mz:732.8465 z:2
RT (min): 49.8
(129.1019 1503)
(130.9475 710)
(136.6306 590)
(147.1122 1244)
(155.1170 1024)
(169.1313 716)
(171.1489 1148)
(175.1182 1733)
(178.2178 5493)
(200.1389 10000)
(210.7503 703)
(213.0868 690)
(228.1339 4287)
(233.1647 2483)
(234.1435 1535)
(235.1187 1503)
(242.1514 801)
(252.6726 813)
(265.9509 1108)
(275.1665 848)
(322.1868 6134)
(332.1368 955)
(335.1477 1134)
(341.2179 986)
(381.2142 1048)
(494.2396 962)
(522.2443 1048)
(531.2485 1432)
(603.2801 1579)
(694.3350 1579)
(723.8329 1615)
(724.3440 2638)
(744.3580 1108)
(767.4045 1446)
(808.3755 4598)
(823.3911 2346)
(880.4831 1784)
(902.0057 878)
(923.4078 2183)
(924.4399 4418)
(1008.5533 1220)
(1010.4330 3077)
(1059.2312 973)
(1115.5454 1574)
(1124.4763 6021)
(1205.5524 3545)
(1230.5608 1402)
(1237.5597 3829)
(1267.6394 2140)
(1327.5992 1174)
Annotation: y1 at 175.1182; y2 at 335.1477; y5 at 694.3350; y7 at 808.3755; y8 at 923.4078; y9 at 1010.4330; y10 at 1124.4763; y11 at 1237.5597; b2 at 228.1339; b3 at 341.2179; a2 at 200.1389
Top hit: NIINSDGGPYVC[Carbamidomethyl]R 99%
Monoisotopic mass: 1463.6827 Da; Error: -2.9 ppm; Cleavages seen: 8 of 12; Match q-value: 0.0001; Taxon: Homo sapiens; Order not fixed by the main ion series: N1-I2, P9-V11

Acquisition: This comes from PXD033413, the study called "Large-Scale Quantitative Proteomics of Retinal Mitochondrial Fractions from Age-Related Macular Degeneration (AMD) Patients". Derived from Homo sapiens. Sample details: material: retinal pigment epithelium, organelle-enriched fraction; clinical group: no AMD (Minnesota Grading System stage 1). Protease used: trypsin. The experiment used Orbitrap Fusion Lumos as its mass spectrometer.